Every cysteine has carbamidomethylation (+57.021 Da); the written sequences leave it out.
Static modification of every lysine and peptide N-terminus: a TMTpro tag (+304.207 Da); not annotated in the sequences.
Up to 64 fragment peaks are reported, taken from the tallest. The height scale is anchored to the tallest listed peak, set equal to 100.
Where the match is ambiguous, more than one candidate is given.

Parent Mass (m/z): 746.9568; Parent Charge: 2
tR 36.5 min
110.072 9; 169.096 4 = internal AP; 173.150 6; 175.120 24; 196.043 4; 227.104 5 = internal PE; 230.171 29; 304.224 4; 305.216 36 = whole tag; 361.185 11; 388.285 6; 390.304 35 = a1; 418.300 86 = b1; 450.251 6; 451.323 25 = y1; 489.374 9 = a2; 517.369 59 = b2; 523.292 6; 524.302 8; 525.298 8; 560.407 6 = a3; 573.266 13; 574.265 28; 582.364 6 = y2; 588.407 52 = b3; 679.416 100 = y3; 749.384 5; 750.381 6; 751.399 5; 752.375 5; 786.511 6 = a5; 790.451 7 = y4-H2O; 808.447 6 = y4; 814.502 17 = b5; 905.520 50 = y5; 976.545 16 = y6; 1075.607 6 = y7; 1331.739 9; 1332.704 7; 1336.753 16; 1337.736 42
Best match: LVAPEPMK
Probability correct: 0.99
Other contenders: none close
Formula: C56[13C]14H119N11[15N]4O17S
Theoretical neutral mass: 1491.8980 Da
Share of listed intensity explained: 67%
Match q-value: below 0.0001
Protein match: N-terminal EF-hand calcium-binding protein 2 (Necab2, Q91ZP9)
Neutral mass: 1491.899 Da
Residues the ladder does not order: none

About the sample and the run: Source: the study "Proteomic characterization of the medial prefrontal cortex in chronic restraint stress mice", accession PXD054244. Sample species: Mus musculus. Conditions of this sample: material: medial prefrontal cortex. Cleavage enzyme: trypsin. Source instrument: Orbitrap Fusion Lumos.